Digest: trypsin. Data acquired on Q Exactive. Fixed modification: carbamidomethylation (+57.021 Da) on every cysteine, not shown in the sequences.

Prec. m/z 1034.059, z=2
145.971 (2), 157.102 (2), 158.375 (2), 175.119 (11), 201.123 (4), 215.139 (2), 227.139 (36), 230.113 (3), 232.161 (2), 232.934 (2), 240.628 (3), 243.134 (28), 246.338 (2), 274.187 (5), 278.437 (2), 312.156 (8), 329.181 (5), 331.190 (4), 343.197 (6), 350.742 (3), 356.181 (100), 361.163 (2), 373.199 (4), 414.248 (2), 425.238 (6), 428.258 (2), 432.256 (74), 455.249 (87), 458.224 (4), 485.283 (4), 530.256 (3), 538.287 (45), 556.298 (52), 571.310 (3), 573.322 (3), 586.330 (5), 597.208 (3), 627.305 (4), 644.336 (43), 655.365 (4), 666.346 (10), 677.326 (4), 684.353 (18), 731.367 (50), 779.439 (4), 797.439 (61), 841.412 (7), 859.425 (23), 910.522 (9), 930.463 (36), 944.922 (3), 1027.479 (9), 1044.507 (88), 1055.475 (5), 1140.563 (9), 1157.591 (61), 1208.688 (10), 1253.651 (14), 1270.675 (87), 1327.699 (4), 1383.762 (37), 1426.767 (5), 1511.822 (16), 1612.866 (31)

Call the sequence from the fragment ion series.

The precursor appears at m/z 1034.059 with charge 2+; its neutral mass is 2066.103 Da.

y ions in order from the C-terminus, measured from water plus a proton (19.018):
y1 175.119: +156.101 = R
y2 274.187: +99.068 = V
y4 432.256: +158.069 = tentatively A + S, or G + T, order unknown
y6 644.336: +212.080 = tentatively D + P, order unknown
y7 731.367: +87.031 = S
y8 859.425: +128.058 = Q
y9 930.463: +71.038 = A
y10 1044.507: +114.044 = N
y11 1157.591: +113.084 = L/I
y12 1270.675: +113.084 = L/I
y13 1383.762: +113.087 = L/I
y14 1511.822: +128.060 = Q
y15 1612.866: +101.044 = T
The whole peptide (MH+) lies 454.24 above the last y ion, matching a gap of unknown composition

Series: b; read from: N-terminus; start: a proton (1.007):
b ion 227.139: +226.132 = a gap of unknown composition
b ion 356.181: +129.042 = E
b ion 455.249: +99.068 = V
b ion 556.298: +101.049 = T
b ion 684.353: +128.055 = Q
b ion 797.439: +113.086 = L/I
b ion 910.522: +113.083 = L/I
b ion 1208.688: +298.166 = a gap of unknown composition

From these steps alone: [226.132 Da]EVTQLLLNAQS[212.080 Da][158.069 Da]VR. L is written for L/I.

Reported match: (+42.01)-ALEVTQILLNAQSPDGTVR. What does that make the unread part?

226.132 = (+42.01)-AL (calculated 226.132)
212.080 = PD (calculated 212.080)
158.069 = GT (calculated 158.069)
The peptide's calculated mass is 2066.101 Da.

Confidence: secure
Fragment assignments: y1 = 175.119; VT internal = 201.123; LE-CO internal = 215.139; b2 = 227.139; TQ internal = 230.113; LE internal = 243.134; y2 = 274.187; VTQ internal = 329.181; TQI internal = 343.197; b3 = 356.181; y4-H2O = 414.248; y4 = 432.256; b4 = 455.249; EVTQ internal = 458.224; y5-NH3 = 530.256; b5-H2O = 538.287; b5 = 556.298; y6-NH3 = 627.305; y6 = 644.336; b6-H2O = 666.346; b6 = 684.353; y7 = 731.367; b7 = 797.439; y8-H2O = 841.412; y8 = 859.425; b8 = 910.522; y9 = 930.463; y10-NH3 = 1027.479; y10 = 1044.507; y11-NH3 = 1140.563; y11 = 1157.591; b11 = 1208.688; y12-NH3 = 1253.651; y12 = 1270.675; y13 = 1383.762; y14 = 1511.822; y15 = 1612.866